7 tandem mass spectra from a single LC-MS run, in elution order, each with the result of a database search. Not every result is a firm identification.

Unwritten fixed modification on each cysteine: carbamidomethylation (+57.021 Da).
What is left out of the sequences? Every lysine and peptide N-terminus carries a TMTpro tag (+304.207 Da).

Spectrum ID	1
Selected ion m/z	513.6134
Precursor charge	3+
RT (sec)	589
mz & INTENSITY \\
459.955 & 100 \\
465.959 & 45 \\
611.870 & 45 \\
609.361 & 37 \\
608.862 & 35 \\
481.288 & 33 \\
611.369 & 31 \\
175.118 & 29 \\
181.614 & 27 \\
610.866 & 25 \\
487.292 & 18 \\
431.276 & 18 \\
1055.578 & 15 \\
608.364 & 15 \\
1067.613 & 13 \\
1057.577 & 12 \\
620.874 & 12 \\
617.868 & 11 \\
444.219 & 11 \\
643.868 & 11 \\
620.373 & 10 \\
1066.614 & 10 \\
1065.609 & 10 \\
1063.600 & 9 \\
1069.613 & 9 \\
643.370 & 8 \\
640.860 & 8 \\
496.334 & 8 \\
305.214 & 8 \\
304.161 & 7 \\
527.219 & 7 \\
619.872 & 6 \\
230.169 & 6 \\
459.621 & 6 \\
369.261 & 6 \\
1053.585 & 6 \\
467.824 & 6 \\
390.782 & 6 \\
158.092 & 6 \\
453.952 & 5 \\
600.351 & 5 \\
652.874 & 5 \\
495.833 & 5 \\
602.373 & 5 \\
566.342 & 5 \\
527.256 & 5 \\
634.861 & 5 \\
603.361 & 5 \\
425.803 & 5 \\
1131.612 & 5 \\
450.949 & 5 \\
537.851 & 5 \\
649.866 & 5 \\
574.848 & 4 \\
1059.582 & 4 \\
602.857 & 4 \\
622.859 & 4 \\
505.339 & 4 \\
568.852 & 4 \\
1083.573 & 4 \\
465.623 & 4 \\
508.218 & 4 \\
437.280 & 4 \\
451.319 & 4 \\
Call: KLT[Phospho]GM[Oxidation]ER
Certainty: fairly high, 90%
Modifications: phosphorylation on T3 and oxidation on M5; Calculated mass: 1537.8185 Da; Protein's organism: Homo sapiens; Measured neutral mass: 1537.818 Da
Annotation: y1 (175.118) | y4-CH4SO (444.219) | tag ion (305.214) | y2 (304.161) | b1 2+ (369.261) | y1-NH3 (158.092) | b4-H3PO4 2+ (495.833) | b2 2+ (425.803) | y4 (508.218)

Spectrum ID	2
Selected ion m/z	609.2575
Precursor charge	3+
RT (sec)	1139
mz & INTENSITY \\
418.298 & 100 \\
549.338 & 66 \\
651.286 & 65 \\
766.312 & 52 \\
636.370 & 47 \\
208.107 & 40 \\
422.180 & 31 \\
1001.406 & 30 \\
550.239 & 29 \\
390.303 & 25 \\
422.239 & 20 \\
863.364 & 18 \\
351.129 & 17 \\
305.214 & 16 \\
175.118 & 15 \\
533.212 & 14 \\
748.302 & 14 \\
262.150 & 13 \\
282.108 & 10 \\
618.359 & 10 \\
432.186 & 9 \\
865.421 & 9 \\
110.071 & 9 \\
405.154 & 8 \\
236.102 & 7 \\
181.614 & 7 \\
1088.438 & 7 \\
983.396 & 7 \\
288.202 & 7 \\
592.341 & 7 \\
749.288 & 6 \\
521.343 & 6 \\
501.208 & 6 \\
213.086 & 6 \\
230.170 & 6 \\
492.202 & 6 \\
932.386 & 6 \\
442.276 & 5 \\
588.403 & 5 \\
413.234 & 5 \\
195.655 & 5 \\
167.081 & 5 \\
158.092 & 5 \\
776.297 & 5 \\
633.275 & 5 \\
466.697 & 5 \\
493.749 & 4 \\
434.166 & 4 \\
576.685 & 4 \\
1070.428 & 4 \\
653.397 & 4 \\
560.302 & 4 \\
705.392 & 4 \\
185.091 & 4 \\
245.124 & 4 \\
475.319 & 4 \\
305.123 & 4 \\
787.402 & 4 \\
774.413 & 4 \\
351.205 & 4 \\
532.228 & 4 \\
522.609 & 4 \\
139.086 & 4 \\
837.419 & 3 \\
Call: IMSCS[Phospho]PDTQCSR
Certainty: high, 99%
Modifications: phosphorylation on S5; Calculated mass: 1824.7530 Da; Protein's organism: Homo sapiens; Measured neutral mass: 1824.751 Da
Annotation: b1 (418.298) | b2 (549.338) | y5 (651.286) | y6 (766.312) | b3 (636.370) | y3 (422.180) | y4 (550.239) | a1 (390.303) | y7 (863.364) | tag ion (305.214) | y1 (175.118) | y4-NH3 (533.212) | y6-H2O (748.302) | y2 (262.150) | b3-H2O (618.359) | y7 2+ (432.186) | b5-H3PO4 (865.421) | y3-NH3 (405.154) | y6-NH3 (749.288) | a2 (521.343) | int(PD) (213.086) | y8-H3PO4 (932.386) | y1-NH3 (158.092) | y5-H2O (633.275) | y8-H3PO4 2+ (466.697) | int(PD-CO) (185.091) | y2-NH3 (245.124) | y4-H2O (532.228)

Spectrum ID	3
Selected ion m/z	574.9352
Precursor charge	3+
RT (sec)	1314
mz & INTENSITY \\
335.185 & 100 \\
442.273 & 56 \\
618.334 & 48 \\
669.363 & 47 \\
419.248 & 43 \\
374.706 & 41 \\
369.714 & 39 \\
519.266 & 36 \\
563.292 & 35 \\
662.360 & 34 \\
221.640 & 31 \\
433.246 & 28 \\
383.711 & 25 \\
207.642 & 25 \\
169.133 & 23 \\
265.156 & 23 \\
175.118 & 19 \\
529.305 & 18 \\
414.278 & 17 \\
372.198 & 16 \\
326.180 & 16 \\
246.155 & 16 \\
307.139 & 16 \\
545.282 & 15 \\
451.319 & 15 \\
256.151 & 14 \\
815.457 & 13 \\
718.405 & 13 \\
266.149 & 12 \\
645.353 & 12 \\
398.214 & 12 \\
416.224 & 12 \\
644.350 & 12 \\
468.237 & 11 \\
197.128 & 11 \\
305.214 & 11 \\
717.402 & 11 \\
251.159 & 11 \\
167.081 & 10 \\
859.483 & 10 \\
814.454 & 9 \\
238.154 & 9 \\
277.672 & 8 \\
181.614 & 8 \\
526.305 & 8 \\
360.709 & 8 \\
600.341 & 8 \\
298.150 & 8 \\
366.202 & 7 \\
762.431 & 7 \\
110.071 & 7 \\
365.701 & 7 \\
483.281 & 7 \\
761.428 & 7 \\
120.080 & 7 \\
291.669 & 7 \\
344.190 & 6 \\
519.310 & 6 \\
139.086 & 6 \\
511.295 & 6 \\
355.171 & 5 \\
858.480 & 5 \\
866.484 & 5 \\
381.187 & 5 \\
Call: HSAS[Phospho]PVVFTS[Phospho]AR
Certainty: medium, 65%
Close rivals: HSAS[Phospho]PVVFT[Phospho]SAR, very low, 30%
Protein's organism: Homo sapiens; Measured neutral mass: 1721.784 Da
Annotation, taking the likeliest candidate: b4-H3PO4 2+ (335.185) | b1 (442.273) | b4-H3PO4 (669.363) | y5-H3PO4 (563.292) | y6-H3PO4 (662.360) | b1 2+ (221.640) | b6-H3PO4 2+ (433.246) | b5-H3PO4 2+ (383.711) | int(PV-CO) (169.133) | b2 2+ (265.156) | y1 (175.118) | b2 (529.305) | a1 (414.278) | y2 (246.155) | b2-H2O 2+ (256.151) | y4-H3PO4 (416.224) | int(PV) (197.128) | tag ion (305.214) | b3 (600.341) | imm(H) (110.071) | y7-H3PO4 (761.428) | imm(F) (120.080) | b3-H2O 2+ (291.669) | b2-H2O (511.295) | y8-H3PO4 (858.480)

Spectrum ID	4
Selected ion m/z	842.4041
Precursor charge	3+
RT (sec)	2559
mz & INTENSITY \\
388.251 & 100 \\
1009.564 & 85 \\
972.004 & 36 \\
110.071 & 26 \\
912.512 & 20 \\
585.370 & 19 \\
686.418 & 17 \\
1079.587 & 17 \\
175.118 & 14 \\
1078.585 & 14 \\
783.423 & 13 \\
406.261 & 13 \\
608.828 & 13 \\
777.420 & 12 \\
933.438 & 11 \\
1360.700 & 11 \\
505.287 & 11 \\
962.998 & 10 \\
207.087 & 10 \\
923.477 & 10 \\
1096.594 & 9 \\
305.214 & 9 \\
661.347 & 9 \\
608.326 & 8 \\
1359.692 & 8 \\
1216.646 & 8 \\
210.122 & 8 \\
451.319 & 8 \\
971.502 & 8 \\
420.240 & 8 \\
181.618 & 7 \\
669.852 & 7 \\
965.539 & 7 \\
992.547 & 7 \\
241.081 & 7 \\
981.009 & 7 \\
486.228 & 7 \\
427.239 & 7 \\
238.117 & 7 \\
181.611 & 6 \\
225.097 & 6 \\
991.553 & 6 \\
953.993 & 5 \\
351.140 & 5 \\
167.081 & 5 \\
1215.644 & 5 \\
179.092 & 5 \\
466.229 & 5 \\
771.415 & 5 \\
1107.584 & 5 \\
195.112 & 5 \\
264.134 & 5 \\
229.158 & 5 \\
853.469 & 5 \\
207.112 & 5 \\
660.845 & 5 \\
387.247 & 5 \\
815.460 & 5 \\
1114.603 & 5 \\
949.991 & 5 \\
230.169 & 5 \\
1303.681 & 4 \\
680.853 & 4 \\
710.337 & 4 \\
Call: T[Phospho]PPSTTVGSHS[Phospho]PPETPVLTR
Certainty: low, 60%
Close rivals: TPPS[Phospho]TTVGSHS[Phospho]PPETPVLTR, very low, 15%; TPPSTT[Phospho]VGSHS[Phospho]PPETPVLTR, very low, 10%; TPPST[Phospho]TVGSHS[Phospho]PPETPVLTR, very low, 10%
Protein's organism: Homo sapiens; Measured neutral mass: 2524.190 Da
Annotation, taking the likeliest candidate: y9 (1009.564) | imm(H) (110.071) | y8 (912.512) | y5 (585.370) | y6 (686.418) | y10-H3PO4 isotope (1079.587) | y1 (175.118) | y10-H3PO4 (1078.585) | y13-H3PO4 isotope (1360.700) | y9 2+ (505.287) | tag ion (305.214) | y11-H3PO4 2+ (608.326) | y13-H3PO4 (1359.692) | y11-H3PO4 isotope (1216.646) | y19-H3PO4 2+ (971.502) | y9-NH3 (992.547) | b1 (486.228) | y9-H2O (991.553) | y11-H3PO4 (1215.644) | y7 (815.460) | b9-H3PO4 (1114.603)

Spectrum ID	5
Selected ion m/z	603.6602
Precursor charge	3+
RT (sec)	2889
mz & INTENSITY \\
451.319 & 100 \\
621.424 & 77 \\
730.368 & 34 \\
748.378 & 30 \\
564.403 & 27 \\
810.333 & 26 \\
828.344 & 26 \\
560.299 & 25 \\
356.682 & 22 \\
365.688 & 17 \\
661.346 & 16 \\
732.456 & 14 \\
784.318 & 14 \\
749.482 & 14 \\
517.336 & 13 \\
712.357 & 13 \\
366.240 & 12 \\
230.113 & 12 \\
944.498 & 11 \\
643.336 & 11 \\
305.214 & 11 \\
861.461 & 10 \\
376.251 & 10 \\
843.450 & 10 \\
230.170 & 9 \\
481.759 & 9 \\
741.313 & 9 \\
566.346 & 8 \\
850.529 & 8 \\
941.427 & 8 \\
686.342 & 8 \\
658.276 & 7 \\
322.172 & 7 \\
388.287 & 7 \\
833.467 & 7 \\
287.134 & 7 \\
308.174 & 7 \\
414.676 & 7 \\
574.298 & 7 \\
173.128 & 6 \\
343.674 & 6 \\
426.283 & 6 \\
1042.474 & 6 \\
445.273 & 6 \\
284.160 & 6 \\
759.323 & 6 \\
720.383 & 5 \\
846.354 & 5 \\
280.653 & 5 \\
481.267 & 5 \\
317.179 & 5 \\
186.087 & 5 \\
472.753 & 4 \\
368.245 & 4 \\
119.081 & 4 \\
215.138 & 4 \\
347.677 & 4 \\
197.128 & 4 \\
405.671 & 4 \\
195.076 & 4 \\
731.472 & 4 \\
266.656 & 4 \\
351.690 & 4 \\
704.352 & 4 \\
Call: AS[Phospho]DTSLTQGLK
Certainty: high, 99%
Modifications: phosphorylation on S2; Calculated mass: 1807.9578 Da; Protein's organism: Homo sapiens; Measured neutral mass: 1807.959 Da
Annotation: y1 (451.319) | y3 (621.424) | b5-H3PO4 (748.378) | y2 (564.403) | b5-H2O (828.344) | b3-H3PO4 (560.299) | b4-H3PO4 (661.346) | y4-NH3 (732.456) | y4 (749.482) | int(TQ) (230.113) | tag ion (305.214) | b6-H3PO4 (861.461) | b1 (376.251) | b4-H2O (741.313) | y5 (850.529) | b6-H2O (941.427) | b3 (658.276) | int(TQG) (287.134) | b7-H2O (1042.474) | b2-H3PO4 (445.273) | b4 (759.323) | b5 (846.354) | int(QG) (186.087) | int(LT) (215.138) | int(LT-H2O) (197.128) | y4-H2O (731.472)

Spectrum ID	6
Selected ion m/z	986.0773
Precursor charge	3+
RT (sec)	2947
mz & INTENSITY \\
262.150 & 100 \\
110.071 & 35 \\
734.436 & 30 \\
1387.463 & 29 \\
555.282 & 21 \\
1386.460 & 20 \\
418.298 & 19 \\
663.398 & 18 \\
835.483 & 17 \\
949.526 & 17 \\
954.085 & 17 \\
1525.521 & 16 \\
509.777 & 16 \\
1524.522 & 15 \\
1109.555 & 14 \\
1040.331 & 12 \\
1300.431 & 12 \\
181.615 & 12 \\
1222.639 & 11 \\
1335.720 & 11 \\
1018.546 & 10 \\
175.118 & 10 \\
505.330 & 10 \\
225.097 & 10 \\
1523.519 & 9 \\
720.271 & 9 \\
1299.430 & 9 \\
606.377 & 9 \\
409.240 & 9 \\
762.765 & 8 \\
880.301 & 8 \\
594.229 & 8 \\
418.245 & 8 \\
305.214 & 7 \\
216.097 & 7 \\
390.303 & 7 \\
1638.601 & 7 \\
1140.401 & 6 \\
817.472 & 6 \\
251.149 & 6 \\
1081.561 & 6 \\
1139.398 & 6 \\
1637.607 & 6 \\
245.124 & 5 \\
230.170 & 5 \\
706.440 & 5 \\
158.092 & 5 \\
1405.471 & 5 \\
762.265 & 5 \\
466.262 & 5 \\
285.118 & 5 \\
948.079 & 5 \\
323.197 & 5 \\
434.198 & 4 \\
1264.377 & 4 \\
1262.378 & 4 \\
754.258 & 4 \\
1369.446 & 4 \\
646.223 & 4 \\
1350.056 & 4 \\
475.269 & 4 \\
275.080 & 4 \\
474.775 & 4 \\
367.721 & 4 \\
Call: LSTGATNCLLHSCVCCGS[Phospho]CGDSR
Certainty: high, 99%
Modifications: phosphorylation on S18; Calculated mass: 2955.2128 Da; Protein's organism: Homo sapiens; Measured neutral mass: 2955.210 Da
Annotation: y2 (262.150) | imm(H) (110.071) | b5 (734.436) | y12-H3PO4 isotope (1387.463) | y12-H3PO4 (1386.460) | b1 (418.298) | b4 (663.398) | b6 (835.483) | b7 (949.526) | y13-H3PO4 2nd isotope (1525.521) | y13-H3PO4 isotope (1524.522) | b8 (1109.555) | y9-H3PO4 (1040.331) | y11-H3PO4 isotope (1300.431) | b9 (1222.639) | b10 (1335.720) | y1 (175.118) | b2 (505.330) | int(HS) (225.097) | y13-H3PO4 (1523.519) | y7-H3PO4 (720.271) | y11-H3PO4 (1299.430) | b3 (606.377) | y13-H3PO4 2+ isotope (762.765) | y8-H3PO4 (880.301) | y5 (594.229) | tag ion (305.214) | int(TN) (216.097) | a1 (390.303) | y10-H3PO4 isotope (1140.401) | b6-H2O (817.472) | int(LH) (251.149) | a8 (1081.561) | y10-H3PO4 (1139.398) | y2-NH3 (245.124) | a5 (706.440) | y1-NH3 (158.092) | y13-H3PO4 2+ (762.265) | y4 (434.198) | int(NC) (275.080)

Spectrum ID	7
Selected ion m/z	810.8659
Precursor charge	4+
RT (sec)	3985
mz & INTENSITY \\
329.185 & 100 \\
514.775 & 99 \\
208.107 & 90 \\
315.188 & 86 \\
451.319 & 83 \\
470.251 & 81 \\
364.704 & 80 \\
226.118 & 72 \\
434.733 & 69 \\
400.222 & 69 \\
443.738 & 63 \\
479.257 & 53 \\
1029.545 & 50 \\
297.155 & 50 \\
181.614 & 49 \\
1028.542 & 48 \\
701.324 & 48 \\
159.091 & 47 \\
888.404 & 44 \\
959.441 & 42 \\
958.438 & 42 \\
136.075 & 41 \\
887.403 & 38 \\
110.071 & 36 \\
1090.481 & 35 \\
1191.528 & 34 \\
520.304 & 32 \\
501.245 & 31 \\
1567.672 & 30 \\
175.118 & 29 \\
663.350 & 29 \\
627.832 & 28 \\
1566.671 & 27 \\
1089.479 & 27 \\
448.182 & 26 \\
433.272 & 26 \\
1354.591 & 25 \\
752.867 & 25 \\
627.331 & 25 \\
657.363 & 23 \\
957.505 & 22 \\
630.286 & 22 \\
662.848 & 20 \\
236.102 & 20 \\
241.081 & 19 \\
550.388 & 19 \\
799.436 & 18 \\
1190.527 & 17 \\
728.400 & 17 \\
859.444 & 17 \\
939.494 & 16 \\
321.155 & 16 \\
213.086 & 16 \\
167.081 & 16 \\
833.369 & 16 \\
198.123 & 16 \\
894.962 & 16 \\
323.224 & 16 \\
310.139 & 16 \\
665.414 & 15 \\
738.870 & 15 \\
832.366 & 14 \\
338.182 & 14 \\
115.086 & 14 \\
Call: QSHAASAAPQASS[Phospho]PPDYTMAWAEYYR
Certainty: medium, 75%
Close rivals: QSHAASAAPQAS[Phospho]SPPDYTMAWAEYYR, very low, 15%; QSHAASAAPQASSPPDY[Phospho]TMAWAEYYR, very low, 5%
Protein's organism: Homo sapiens; Measured neutral mass: 3239.434 Da
Annotation, taking the likeliest candidate: b3 2+ (329.185) | b8 2+ (514.775) | b7-H2O 2+ (470.251) | b4 2+ (364.704) | int(PQ) (226.118) | b6-H2O 2+ (434.733) | b5 2+ (400.222) | b6 2+ (443.738) | b7 2+ (479.257) | b8 isotope (1029.545) | int(APQ) (297.155) | b8 (1028.542) | y5 (701.324) | imm(W) (159.091) | y7 isotope (959.441) | y7 (958.438) | imm(Y) (136.075) | y6 (887.403) | imm(H) (110.071) | y8 isotope (1090.481) | b2 (520.304) | y3 (501.245) | y1 (175.118) | b11 2+ isotope (663.350) | b10 2+ isotope (627.832) | y8 (1089.479) | b1 (433.272) | b10 2+ (627.331) | b3 (657.363) | b7 (957.505) | y4 (630.286) | b11 2+ (662.848) | b5 (799.436) | y9 (1190.527) | b4 (728.400) | b7-H2O (939.494) | y2-NH3 (321.155) | int(PD) (213.086) | int(PQ-CO) (198.123) | int(PPD) (310.139) | y2 (338.182)

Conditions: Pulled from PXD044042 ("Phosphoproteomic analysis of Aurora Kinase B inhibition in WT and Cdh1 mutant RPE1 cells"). The sample was taken from Homo sapiens. The study asks how inhibition of Aurora kinase B with barasertib changes protein phosphorylation in wild-type and Cdh1 mutant RPE1 cells. Conditions were multiplexed with TMT16 labelling, and phosphopeptides were enriched and analysed; both runs hold the pooled labelled mix. Sample conditions: strain: RPE1; material: cells; tmt mix: wild type and Cdh1 mutant, barasertib and untreated. The digestion used trypsin. MS instrument: Orbitrap Eclipse | fragmentation: HCD.